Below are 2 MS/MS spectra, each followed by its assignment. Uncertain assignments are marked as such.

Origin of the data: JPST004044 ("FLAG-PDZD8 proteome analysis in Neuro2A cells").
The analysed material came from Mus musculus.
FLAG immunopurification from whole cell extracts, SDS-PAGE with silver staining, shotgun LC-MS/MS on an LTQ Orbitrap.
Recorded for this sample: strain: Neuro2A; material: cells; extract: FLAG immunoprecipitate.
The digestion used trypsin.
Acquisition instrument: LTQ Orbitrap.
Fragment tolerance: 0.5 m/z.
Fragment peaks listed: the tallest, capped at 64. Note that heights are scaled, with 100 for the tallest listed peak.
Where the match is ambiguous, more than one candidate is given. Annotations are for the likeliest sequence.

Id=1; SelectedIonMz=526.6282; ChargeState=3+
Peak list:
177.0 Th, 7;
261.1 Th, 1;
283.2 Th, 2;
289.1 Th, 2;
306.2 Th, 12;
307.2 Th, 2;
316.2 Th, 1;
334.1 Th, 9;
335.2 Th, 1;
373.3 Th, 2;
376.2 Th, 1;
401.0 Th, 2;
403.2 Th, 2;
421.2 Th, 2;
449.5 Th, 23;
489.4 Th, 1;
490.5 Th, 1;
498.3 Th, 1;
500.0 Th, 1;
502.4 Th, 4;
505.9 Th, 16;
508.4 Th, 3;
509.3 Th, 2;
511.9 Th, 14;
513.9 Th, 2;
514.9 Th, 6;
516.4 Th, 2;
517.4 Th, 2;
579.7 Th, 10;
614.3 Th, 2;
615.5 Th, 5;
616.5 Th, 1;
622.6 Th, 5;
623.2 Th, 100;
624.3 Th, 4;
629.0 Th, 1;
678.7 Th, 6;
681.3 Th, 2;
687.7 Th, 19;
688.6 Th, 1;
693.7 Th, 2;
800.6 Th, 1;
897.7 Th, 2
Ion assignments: 373.3 (y(3)+ +VVR) | 502.4 (y(4)+ +E) | 615.5 (y(5)+ +L) | 449.5 (y(8)++ +PGK) | 579.7 (y(10)++ +LF) | 623.2 (y(11)++ +S) | 687.7 (y(12)++ +E) | 334.1 (b(2)+ +(cam)-FE) | 403.2 (b(3)-H2O+) | 516.4 (b(4)-H2O+) | 306.2 (a(2)+) | 616.5 (y(5)+ 13C)
Ranked matches:
1) (cam)-FESLFPGKLEVVR, 0.85
Formula: C74H116N18O20 | Organism: Mus musculus | Stretches of unproven order: L4-F5, P6-K8, V11-R13

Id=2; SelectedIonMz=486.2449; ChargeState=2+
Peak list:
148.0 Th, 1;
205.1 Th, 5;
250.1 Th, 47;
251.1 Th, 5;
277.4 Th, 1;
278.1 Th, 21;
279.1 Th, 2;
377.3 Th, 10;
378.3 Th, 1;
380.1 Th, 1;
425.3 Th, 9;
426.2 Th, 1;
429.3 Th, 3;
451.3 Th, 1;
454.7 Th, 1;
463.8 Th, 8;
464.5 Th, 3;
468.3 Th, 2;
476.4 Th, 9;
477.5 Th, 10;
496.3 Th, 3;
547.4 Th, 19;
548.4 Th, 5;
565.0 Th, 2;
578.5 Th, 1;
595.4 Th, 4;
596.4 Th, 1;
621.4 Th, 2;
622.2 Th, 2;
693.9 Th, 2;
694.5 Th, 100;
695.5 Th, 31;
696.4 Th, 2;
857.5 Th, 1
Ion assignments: 377.3 (y(3)+ +TEK) | 476.4 (y(4)+ +V) | 547.4 (y(5)+ +A) | 694.5 (y(6)+ +F) | 429.3 (y(7)++ +Y) | 278.1 (b(2)+ +(cam)-GY) | 425.3 (b(3)+ +F) | 496.3 (b(4)+ +A) | 595.4 (b(5)+ +V) | 250.1 (a(2)+) | 477.5 (parent-H2O++) | 378.3 (y(3)+ 13C) | 426.2 (b(3)+ 13C) | 548.4 (y(5)+ 13C) | 596.4 (b(5)+ 13C) | 695.5 (y(6)+ 13C)
Ranked matches:
1) (cam)-GYFAVTEK, 0.80